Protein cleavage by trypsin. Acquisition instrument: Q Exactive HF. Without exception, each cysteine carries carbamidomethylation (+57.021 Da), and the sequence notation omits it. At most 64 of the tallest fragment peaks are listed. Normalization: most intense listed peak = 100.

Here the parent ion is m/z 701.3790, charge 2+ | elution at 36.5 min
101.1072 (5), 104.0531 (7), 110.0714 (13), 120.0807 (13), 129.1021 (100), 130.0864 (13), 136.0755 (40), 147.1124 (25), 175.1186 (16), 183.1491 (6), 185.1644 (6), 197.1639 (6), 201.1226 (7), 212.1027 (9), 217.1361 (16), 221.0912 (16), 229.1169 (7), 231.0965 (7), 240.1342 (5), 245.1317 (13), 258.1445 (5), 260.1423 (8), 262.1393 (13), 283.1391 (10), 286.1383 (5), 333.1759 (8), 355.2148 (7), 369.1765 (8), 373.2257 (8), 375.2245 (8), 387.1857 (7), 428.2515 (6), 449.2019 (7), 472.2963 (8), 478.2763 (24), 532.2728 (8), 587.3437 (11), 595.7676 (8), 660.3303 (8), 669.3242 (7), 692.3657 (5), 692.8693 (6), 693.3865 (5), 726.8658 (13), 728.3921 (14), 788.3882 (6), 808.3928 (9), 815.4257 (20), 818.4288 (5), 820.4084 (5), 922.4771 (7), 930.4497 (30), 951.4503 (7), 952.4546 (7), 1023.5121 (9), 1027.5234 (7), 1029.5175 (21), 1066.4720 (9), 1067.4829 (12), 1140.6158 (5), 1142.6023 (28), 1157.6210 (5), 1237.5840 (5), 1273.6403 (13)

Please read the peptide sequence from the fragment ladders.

For the precursor at m/z 701.3790 in charge state 2+, the neutral mass is 1400.743 Da.

The y ladder begins at 19.018 (water plus a proton) and is read from the C-terminus:
y1 147.1124: +128.0946 = K
y2 262.1393: +115.0269 = D
y3 375.2245: +113.0852 = L/I
y 728.3921: +353.1676 = residues not identified by this step
y 815.4257: +87.0336 = S
y 930.4497: +115.0240 = D
y 1029.5175: +99.0678 = V
y 1142.6023: +113.0848 = L/I
y 1273.6403: +131.0380 = M
Step from the final y ion to the whole peptide (MH+): 128.11 = K

b series (read from the N-terminus; start 1.007, a proton):
b2 260.1423: +259.1350 = perhaps K + M (order unknown)
b3 373.2257: +113.0834 = L/I
b4 472.2963: +99.0706 = V
b 1027.5234: +555.2271 = residues not identified by this step
b 1140.6158: +113.0924 = L/I
Spacing between the final b ion and MH+ minus water: 243.12 = perhaps D + K, or R + S (order unknown)

Reading, N- to C-terminus: KMLVDS(353.1676 Da)LDK (unresolved stretches are given as masses). Mass does not tell L from I, so L stands for either.

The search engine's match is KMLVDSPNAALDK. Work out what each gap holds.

Gap 353.1676 -> PNAA (353.170)
Whole peptide: calculated 1400.733 Da, measured 1400.743.

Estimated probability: 90%
Fragment matches: 101.1072 a_1, 104.0531 imm(M), 129.1021 y_1-H2O, 130.0864 y_1-NH3, 147.1124 y_1, 260.1423 b_2, 262.1393 y_2, 283.1391 int PNA, 355.2148 b_3-H2O, 373.2257 b_3, 375.2245 y_3, 428.2515 y_4-H2O, 472.2963 b_4, 692.3657 prec-H2O^2, 692.8693 prec-H2O^2 13C, 728.3921 y_7, 815.4257 y_8, 930.4497 y_9, 1027.5234 b_10, 1029.5175 y_10, 1140.6158 b_11, 1142.6023 y_11, 1273.6403 y_12
Probably co-isolated: YGLDYQQAQGEK (2+, m/z 700.33): 221.0912 b_2, 333.1759 y_3, 449.2019 b_4, 532.2728 y_5, 660.3303 y_6, 788.3882 y_7, 951.4503 y_8, 1066.4720 y_9, 1067.4829 b_9